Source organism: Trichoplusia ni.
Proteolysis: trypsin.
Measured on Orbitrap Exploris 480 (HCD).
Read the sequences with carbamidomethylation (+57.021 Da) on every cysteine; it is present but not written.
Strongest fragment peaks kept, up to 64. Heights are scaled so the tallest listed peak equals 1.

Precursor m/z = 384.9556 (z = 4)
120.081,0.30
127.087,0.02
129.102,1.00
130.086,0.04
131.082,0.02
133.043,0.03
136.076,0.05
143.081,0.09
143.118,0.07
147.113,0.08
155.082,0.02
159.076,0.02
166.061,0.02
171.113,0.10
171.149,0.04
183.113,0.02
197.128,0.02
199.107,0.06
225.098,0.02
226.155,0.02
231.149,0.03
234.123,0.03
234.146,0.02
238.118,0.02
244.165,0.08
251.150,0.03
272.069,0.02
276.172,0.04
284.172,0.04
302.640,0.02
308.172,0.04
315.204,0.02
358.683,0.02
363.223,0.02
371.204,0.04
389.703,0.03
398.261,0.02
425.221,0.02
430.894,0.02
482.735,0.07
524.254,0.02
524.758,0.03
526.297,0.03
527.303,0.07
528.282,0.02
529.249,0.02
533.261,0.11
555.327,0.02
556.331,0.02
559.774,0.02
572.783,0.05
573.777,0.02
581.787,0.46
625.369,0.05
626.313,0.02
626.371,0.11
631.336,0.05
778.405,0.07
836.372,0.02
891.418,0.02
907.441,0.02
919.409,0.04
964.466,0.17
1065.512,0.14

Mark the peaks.
147.113 [y(1)], 244.165 [y(2)], 315.204 [y(3)], 631.336 [y(5)], 778.405 [y(6)], 389.703 [y(6)^2], 907.441 [y(7)], 964.466 [y(8)], 482.735 [y(8)^2], 1065.512 [y(9)], 533.261 [y(9)^2], 581.787 [y(10)^2], 430.894 [y(11)^3], 129.102 [y(1)-H2O], 130.086 [y(1)-NH3], 226.155 [y(2)-H2O], 524.254 [y(9)-H2O^2], 572.783 [y(10)-H2O^2], 555.327 [b(5)-H2O], 371.204 [b(7)-H2O^2], 524.758 [b(9)-H2O^2], 131.082 [TG-CO internal], 159.076 [TG internal], 171.113 [PT-CO internal], 199.107 [PT internal], 276.172 [FK internal], 120.081 [immonium F], 133.043 [immonium C(cam)]

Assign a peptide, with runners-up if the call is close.
VFKPTGEFCRAPK (very strong)

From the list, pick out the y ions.
y1, y2, y3, y5, y6, y7, y8, y9, y10 and y11.

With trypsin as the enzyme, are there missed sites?
1 missed, following R10.

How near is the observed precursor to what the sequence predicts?
Theoretical m/z = 384.9552, thus error = +0.9 ppm.